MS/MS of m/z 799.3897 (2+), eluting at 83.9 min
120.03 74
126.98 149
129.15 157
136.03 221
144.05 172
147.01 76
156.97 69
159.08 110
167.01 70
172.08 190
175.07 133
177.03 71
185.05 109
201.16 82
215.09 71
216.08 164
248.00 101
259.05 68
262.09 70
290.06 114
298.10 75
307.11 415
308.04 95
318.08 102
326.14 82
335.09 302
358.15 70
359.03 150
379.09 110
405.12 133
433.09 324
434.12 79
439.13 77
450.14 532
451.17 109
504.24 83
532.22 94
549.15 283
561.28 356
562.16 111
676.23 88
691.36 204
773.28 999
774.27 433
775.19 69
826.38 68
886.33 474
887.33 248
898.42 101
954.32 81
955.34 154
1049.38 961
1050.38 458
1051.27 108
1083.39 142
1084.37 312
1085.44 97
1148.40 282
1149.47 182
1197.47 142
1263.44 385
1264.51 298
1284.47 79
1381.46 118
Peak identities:
175.07 y1 +R
561.28 y4 +LIC[Carbamidomethyl]
676.23 y5 +D
773.28 y6 +P
886.33 y7 +L
1049.38 y8 +Y
1148.40 y9 +V
172.08 b1 +[Carbamidomethyl]-N
450.14 b3 +YD
549.15 b4 +V
156.97 y1-H2O
433.09 b3-NH3
532.22 b4-NH3
144.05 a1
307.11 a2
318.08 b2-NH3 or y2-NH3
335.09 y2 or b2
1263.44 y10 or b10
136.03 imm(Y)
434.12 b3-NH3 isotope
451.17 b3 isotope
562.16 y4 isotope
774.27 y6 isotope
887.33 y7 isotope
1050.38 y8 isotope
1149.47 y9 isotope
Peptide call: [Carbamidomethyl]-NYDVYLPDLIC[Carbamidomethyl]R
Certainty: fair
Measured neutral mass: 1596.765 Da

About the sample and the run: Taxonomy: Exaiptasia diaphana. Conditions of this sample: material: host tissue fraction (symbionts removed). Peptides were generated by digestion with trypsin. Mass spectrometer: Orbitrap Fusion Lumos. Fragmentation method: HCD. Fragment m/z values are accurate only to about 0.5.